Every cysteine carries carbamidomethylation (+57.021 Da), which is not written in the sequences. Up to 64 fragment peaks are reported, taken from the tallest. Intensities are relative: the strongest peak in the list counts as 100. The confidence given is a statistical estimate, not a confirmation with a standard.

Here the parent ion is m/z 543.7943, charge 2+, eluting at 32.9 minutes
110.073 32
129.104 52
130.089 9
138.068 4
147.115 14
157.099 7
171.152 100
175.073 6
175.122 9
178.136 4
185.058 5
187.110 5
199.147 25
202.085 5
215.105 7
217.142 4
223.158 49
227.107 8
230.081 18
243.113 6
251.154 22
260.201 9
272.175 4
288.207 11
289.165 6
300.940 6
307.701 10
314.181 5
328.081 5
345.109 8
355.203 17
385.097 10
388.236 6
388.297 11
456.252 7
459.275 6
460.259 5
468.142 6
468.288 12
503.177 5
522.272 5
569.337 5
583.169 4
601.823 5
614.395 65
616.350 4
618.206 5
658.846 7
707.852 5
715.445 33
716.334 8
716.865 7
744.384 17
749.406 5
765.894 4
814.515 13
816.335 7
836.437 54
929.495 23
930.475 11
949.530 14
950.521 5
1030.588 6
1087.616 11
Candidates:
1) HISINPSYR 0.98
Elemental formula: C48H75N15O14
Error: +11.3 ppm
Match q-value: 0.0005
Observed mass: 1085.574 Da
Order taken from the database: S3-N5, P6-S7
Interpreted peaks: y1 (175.122); y4 (522.272); y7 (836.437); y8 (949.530); b2 (251.154); b7 (749.406); a2 (223.158); imm H (110.073)
Likely also present: VVDNDGTDVTPEKLK, 3+, precursor 543.96. Ions: y1 (147.115); b2 (199.147); y2 (260.201); y3 (388.297); y5 (614.395); y6 (715.445); y7 (814.515); y9 (1030.588); y10 (1087.616)

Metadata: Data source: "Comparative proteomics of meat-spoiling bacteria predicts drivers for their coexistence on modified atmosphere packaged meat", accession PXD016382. Experimental condition: material: bacterial cells; medium: meat simulation medium; time: exponential growth phase. The digestion used trypsin. Spectra were recorded on Q Exactive HF-X using HCD fragmentation.